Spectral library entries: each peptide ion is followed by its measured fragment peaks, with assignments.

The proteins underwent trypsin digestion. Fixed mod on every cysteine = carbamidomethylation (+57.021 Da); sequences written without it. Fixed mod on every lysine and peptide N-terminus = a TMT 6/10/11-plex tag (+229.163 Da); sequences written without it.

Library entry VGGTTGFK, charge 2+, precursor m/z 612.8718
115.08 2
120.08 7 immonium F
137.11 4
140.12 2
147.11 2
155.12 3
158.13 5
173.15 10
175.12 11
175.15 10
176.16 3
186.15 12
188.16 26
202.06 3
216.10 3 internal GGT
219.15 5
221.16 4
229.17 5
230.17 100 intact tag
301.24 6 a1
329.24 8 b1
330.27 4
376.27 9 y1
386.25 4 b2
443.28 8 b3
523.33 3 y2
524.34 3
544.33 5 b4
553.31 3
580.37 10 y3
580.84 3
581.36 2
590.86 16
591.18 2
603.87 5 prec-H2O 2+
605.93 3
617.38 3 a5
618.38 4
645.38 4 b5
667.34 2
681.41 12 y4
702.39 7 b6
739.37 5
741.39 3
745.39 5
782.47 4 y5
839.48 9 y6
849.47 8 b7
864.38 3
867.48 5
887.46 3
896.50 32 y7
995.57 16
996.55 2
996.59 3
1049.61 3
1051.61 2
1066.61 25
1067.56 3
1067.60 40
1067.63 3
1068.61 42
1070.62 27
1096.61 2
Confidence in the match: high

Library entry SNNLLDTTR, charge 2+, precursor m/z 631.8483
112.09 6 immonium R-NH3
116.07 10
141.07 6
144.06 5
144.08 15
153.10 5
157.11 13 y1-H2O
158.09 45 y1-NH3
158.14 5
159.08 7
167.08 4
173.15 6
175.11 13
175.12 100 y1
176.16 12
183.11 5
185.09 9
188.16 21
198.12 4
200.14 5
202.08 7
212.07 6
230.17 38 intact tag
259.14 13 y2-NH3
289.21 4 a1
333.19 6
376.27 5
377.21 54 y3
422.16 4
430.24 5
431.24 13 b2
475.21 9 y4-NH3
475.34 6
492.24 9 y4
545.29 45 b3
559.29 5
588.29 5 y5-NH3
599.37 7
605.32 14 y5
609.83 26
614.33 5
622.84 16 prec-H2O 2+
623.34 22 prec-NH3 2+
658.37 40 b4
718.41 9 y6
743.45 6 a5
744.47 4
771.45 20 b5
787.40 6
832.45 7 y7
832.49 5
870.46 4
886.48 78 b6
946.49 9 y8
969.51 5 b7-H2O
987.52 4 b7
988.53 4 b7 13C
1033.52 17
1061.53 5
1088.55 15
1103.61 5
1104.56 46
1104.62 8
1105.56 67
Confidence in the match: high

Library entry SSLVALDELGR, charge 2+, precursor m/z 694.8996
112.09 19 immonium R-NH3
115.09 34
120.08 18
155.12 12
156.07 20
156.11 19
158.09 33 y1-NH3
158.10 23
173.11 19
175.07 14
175.12 80 y1
177.16 18
186.15 31
188.16 29
200.13 13
214.11 20
230.18 16
245.08 12
251.13 15
260.20 16
277.17 15
314.25 15
317.20 31 b1
345.22 31 y3
358.16 17
404.24 18 b2
439.19 12
458.27 26
458.29 16
474.26 62 y4
475.26 16
517.32 100 b3
555.40 17
576.32 16
612.46 13
613.72 18
613.73 18
616.39 33 b4
639.83 20
640.45 13
658.38 13
662.36 15
663.86 22
665.91 20
679.90 20
685.34 14 y6-NH3
685.38 15
687.43 21 b5
688.41 13
702.38 12 y6
758.36 12
774.45 12
801.51 32
865.46 15
872.48 32 y8
913.55 12
915.53 37 b7
965.61 12
1005.49 12
1031.55 13
1044.56 12 b8
1112.65 17
1215.59 13
1231.68 24
Confidence in the match: high